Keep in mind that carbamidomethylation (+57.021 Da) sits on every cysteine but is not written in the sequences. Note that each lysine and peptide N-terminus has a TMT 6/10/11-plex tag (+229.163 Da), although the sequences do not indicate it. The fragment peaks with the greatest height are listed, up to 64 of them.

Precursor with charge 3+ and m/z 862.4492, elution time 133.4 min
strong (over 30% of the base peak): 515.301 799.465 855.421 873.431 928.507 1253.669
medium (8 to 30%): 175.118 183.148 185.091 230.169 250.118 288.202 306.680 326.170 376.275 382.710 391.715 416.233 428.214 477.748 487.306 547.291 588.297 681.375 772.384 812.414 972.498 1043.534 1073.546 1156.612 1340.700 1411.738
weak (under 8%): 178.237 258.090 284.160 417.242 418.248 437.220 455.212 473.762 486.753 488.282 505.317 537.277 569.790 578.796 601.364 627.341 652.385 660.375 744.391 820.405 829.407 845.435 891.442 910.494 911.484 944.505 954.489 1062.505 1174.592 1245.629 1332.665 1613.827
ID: GEVPCTVTTASPLDEPTLAELR
Match probability: 99%
Formula: C108[13C]4H186N27[15N]O39S | Monoisotopic mass: 2584.3257 Da | Precursor error: +0.0 ppm | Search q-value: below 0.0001 | Protein: ATP synthase peripheral stalk subunit OSCP, mitochondrial (ATP5PO, A0ABI7YNG7) | Location: 137-158 | Taxon: Felis catus | Order not fixed by the main ion series: G1-E2, P4-C5, P16-T17
Fragment annotation:
y1: 175.118
y2: 288.202
y3: 417.242
y4: 488.282
y5: 601.364
y7: 799.465
y8: 928.507
y9: 1043.534
y10: 1156.612
y11: 1253.669
y11^2: 627.341
y12: 1340.700
y13: 1411.738
y15: 1613.827
b2: 416.233
b3: 515.301
b5: 772.384
b6: 873.431
b7: 972.498
b8: 1073.546
b9: 1174.592
b10: 1245.629
b11: 1332.665
y8-H2O: 910.494
y8-NH3: 911.484
b6-H2O: 855.421
b7-H2O: 954.489
a3: 487.306
a5: 744.391
a6: 845.435
a7: 944.505
int SP: 185.091
int PC: 258.090
int EVP: 326.170
int PLDE: 455.212
whole tag: 230.169

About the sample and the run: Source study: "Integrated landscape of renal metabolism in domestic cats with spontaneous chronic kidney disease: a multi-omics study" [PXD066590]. The sample was obtained from Felis catus. Cleavage enzyme: trypsin. Instrument = Orbitrap Fusion Lumos.